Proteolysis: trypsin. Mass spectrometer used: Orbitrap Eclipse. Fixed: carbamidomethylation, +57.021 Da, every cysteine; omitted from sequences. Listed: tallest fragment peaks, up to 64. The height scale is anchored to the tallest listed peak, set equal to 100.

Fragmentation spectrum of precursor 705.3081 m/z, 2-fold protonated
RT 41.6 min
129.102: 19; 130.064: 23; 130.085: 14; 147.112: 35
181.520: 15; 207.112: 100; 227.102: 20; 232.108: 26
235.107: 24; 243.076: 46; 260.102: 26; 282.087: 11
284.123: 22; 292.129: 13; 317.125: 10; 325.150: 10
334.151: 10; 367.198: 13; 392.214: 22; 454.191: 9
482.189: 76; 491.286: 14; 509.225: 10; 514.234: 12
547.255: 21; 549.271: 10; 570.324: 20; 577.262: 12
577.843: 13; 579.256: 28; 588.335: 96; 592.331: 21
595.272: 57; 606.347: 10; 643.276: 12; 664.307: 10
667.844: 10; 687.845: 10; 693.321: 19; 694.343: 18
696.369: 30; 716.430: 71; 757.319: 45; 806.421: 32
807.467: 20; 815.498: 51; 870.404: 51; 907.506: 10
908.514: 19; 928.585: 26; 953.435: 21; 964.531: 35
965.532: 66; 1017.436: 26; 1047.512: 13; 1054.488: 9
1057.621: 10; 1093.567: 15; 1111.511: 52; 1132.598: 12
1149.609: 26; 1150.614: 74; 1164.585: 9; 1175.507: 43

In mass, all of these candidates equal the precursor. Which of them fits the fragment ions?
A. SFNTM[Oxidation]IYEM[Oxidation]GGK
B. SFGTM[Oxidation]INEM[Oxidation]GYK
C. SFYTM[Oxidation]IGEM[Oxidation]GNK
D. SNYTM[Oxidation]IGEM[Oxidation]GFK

Answer: B
b and y ions matched to peaks: 3 for A, 11 for B, 3 for C and 1 for D.

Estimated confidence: very strong, 99%
Assigned peaks: y1-18 = 129.102 | y1-17 = 130.085 | y1 = 147.112 | a2 = 207.112 | b2 = 235.107 | b3 = 292.129 | y3 = 367.198 | y8^2 = 509.225 | y4 = 514.234 | y10-18^2 = 579.256 | y5 = 643.276 | y6-64 = 693.321 | y6 = 757.319 | y7 = 870.404 | y8-64 = 953.435 | y8 = 1017.436 | y9-64 = 1054.488 | y10-64 = 1111.511 | y10 = 1175.507